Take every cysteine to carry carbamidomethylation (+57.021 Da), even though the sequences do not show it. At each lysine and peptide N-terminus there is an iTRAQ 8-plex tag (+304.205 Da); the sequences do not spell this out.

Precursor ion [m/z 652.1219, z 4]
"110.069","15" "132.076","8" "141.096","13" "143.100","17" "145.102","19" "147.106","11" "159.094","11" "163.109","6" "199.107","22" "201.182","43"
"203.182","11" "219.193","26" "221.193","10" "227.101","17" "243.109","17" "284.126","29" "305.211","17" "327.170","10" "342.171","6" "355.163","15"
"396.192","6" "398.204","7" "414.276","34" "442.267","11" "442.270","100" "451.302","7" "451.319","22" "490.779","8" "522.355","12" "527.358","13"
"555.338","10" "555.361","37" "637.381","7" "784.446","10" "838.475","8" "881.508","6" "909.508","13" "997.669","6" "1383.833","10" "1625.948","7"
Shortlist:
  HIPEGAALEAEWNKK	0.99
Formula: C97[13C]21H189N30[15N]3O32 | Calculated monoisotopic mass: 2604.4792 Da | Mass error: -7.9 ppm | Backbone bonds with an ion: 8 of 14 | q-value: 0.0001 | Precursor neutral mass: 2604.458 Da
Labelled peaks:
"110.069","15" [immonium H] "132.076","8" [unassigned] "141.096","13" [unassigned] "143.100","17" [unassigned] "145.102","19" [unassigned] "147.106","11" [unassigned] "159.094","11" [immonium W] "163.109","6" [unassigned] "199.107","22" [unassigned] "201.182","43" [unassigned]
"203.182","11" [unassigned] "219.193","26" [unassigned] "221.193","10" [unassigned] "227.101","17" [unassigned] "243.109","17" [unassigned] "284.126","29" [int PEG] "305.211","17" [unassigned] "327.170","10" [unassigned] "342.171","6" [unassigned] "355.163","15" [int PEGA]
"396.192","6" [unassigned] "398.204","7" [unassigned] "414.276","34" [a1] "442.267","11" [unassigned] "442.270","100" [b1] "451.302","7" [unassigned] "451.319","22" [y1] "490.779","8" [b7(2+)] "522.355","12" [unassigned] "527.358","13" [a2]
"555.338","10" [unassigned] "555.361","37" [b2] "637.381","7" [unassigned] "784.446","10" [unassigned] "838.475","8" [b5] "881.508","6" [unassigned] "909.508","13" [b6] "997.669","6" [y3] "1383.833","10" [y6] "1625.948","7" [y8]

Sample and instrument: The sample was taken from Arachis hypogaea. Experimental condition: run type: fraction series; material: shell; extract: high-pH reversed-phase peptide fraction; itraq channels: mixed treatment conditions. The peptides come from proteins digested with trypsin. The mass spectrometer used for acquisition was TripleTOF 5600.